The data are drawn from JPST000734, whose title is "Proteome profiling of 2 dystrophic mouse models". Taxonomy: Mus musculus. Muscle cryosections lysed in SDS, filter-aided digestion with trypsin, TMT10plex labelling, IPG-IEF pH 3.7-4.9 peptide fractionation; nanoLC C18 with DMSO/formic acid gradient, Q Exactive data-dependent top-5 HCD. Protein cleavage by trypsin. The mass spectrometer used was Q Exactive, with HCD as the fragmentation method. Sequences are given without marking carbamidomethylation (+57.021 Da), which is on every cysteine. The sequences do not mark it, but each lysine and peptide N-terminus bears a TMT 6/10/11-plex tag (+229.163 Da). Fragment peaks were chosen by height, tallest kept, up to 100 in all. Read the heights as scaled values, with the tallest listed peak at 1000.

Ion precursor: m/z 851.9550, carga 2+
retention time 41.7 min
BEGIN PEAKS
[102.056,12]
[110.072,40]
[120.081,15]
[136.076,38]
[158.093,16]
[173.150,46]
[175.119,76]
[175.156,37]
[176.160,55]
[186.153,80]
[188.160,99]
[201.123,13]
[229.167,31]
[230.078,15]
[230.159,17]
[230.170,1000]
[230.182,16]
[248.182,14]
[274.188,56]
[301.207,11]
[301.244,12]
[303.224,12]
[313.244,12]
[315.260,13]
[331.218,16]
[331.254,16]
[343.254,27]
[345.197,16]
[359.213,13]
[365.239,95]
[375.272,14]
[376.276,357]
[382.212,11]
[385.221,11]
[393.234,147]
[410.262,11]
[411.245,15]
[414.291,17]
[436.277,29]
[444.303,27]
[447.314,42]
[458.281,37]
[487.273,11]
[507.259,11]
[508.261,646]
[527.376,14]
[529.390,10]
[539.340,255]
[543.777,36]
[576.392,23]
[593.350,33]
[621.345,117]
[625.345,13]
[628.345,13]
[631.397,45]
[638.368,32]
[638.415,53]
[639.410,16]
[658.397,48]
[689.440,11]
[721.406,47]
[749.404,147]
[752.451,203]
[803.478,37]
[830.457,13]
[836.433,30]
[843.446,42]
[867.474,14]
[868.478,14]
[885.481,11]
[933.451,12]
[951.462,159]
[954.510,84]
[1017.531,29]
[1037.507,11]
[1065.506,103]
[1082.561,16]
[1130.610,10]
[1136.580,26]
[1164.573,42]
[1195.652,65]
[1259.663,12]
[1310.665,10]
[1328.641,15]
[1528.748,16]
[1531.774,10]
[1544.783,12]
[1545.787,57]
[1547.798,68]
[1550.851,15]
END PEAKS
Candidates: {"YDLQSDNVYK": 0.99}
Modifications: only the fixed ones; Calculated mass: 1701.8979 Da; Error: -1.5 ppm; Share of listed intensity explained: 69%; Backbone bonds with an ion: 9 of 9; Taxon: Mus musculus; Observed mass: 1701.895 Da; Residues the ladder does not order: none
Fragment assignments:
  136.076 immonium Y
  230.078 int. DN
  230.170 whole tag
  365.239 a1
  376.276 y1
  393.234 b1
  508.261 b2
  539.340 y2
  593.350 a3
  621.345 b3
  721.406 a4
  749.404 b4
  752.451 y4
  836.433 b5
  843.446 precursor-NH3²⁺
  867.474 y5
  868.478 y5 isotope
  933.451 b6-H2O
  951.462 b6
  954.510 y6
  1037.507 a7
  1065.506 b7
  1082.561 y7
  1136.580 a8
  1164.573 b8
  1195.652 y8